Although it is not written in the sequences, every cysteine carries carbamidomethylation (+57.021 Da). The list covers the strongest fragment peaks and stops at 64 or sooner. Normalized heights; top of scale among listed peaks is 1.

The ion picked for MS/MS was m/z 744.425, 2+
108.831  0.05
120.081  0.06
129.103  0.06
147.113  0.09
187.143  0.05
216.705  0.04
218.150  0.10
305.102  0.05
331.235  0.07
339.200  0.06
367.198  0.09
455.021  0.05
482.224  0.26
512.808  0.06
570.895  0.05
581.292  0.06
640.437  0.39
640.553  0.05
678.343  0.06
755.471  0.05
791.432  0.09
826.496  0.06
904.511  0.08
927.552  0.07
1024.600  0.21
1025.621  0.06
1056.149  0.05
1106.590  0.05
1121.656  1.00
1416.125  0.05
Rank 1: (-17.03)-QAALPPTADPVLLAK (confidence 0.99)
PTMs: cyclisation to pyroglutamate on the N-terminus; Molecular formula: C69H114N16O20; Calculated monoisotopic mass: 1486.8395 Da; Bond coverage: 9 of 14; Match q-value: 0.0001; Residues whose order the peaks leave open: Q1-L4, P10-L12
Peak identities:
mz,ion
147.113,y1
218.150,y2
331.235,y3
640.437,y6
755.471,y7
826.496,y8
927.552,y9
1024.600,y10
512.808,y10^2+
1121.656,y11
367.198,b4
129.103,y1-H2O
339.200,a4
482.224,PPTAD internal
581.292,PTADPV internal

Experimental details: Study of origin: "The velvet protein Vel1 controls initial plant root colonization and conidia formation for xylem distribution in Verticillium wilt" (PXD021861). organism=Verticillium dahliae JR2. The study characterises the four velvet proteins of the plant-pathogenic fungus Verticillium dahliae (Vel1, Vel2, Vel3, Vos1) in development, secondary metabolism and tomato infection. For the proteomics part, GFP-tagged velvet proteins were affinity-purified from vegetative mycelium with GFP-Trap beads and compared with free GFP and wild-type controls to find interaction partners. Recorded for this sample: strain: JR2; material: mycelium; medium: potato dextrose medium; time: 72 h growth; extract: GFP-Trap affinity pull-down. enzyme=trypsin. MS used: Q Exactive HF. Fragments with a clear isotope pattern were recalculated as singly charged ions.